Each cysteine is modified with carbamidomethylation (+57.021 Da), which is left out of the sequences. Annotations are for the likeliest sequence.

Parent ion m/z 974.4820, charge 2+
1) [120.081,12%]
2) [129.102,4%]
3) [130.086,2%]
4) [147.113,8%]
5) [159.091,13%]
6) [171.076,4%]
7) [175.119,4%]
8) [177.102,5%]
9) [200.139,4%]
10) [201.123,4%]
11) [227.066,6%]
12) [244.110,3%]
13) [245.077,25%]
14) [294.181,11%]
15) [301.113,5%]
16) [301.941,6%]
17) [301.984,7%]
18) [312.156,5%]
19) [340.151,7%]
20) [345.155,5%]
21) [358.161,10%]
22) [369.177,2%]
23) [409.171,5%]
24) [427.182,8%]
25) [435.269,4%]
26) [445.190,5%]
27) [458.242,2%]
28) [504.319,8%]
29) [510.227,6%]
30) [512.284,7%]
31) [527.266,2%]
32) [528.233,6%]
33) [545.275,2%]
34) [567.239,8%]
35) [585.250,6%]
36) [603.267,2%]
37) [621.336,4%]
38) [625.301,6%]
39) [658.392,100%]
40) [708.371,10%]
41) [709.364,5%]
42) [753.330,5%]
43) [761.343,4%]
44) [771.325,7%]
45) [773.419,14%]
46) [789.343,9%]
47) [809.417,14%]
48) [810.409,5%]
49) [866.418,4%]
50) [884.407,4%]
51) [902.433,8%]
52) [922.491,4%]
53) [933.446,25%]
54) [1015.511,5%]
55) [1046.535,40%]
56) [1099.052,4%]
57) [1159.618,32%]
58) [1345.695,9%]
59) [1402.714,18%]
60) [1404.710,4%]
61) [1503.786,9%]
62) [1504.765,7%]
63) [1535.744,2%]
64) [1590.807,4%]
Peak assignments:
- 120.081: Imm-F
- 129.102: y1-H2O
- 130.086: y1-NH3
- 147.113: y1
- 159.091: Imm-W
- 201.123: internal-LS
- 227.066: b2-H2O
- 244.110: internal-GW
- 245.077: b2
- 294.181: y2
- 340.151: b3-H2O
- 345.155: internal-TGW
- 358.161: b3
- 427.182: b4-H2O
- 445.190: b4
- 458.242: internal-TGWL
- 504.319: y4
- 512.284: internal-PGPLF
- 528.233: b5-H2O
- 585.250: b6-H2O
- 603.267: b6
- 658.392: y6
- 761.343: a7
- 771.325: b7-H2O
- 773.419: y7
- 789.343: b7
- 884.407: b8-H2O
- 902.433: b8
- 933.446: y8
- 1015.511: b9
- 1046.535: y9
- 1159.618: y10
- 1345.695: y11
- 1402.714: y12
- 1590.807: y14
Proposed peptide: EDLSTGWLLCDPGPLFK (confident)
PTMs: only the fixed ones
Precursor error: +2.4 ppm
Cleavages seen: 13 of 16
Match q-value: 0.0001
Precursor neutral mass: 1946.949 Da

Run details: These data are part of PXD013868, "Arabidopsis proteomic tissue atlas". Taxonomy: Arabidopsis thaliana. Sample details: strain: Columbia-0; genotype: wild type. Enzyme used for proteolysis: trypsin. MS/MS on Q Exactive HF, fragmentation by HCD.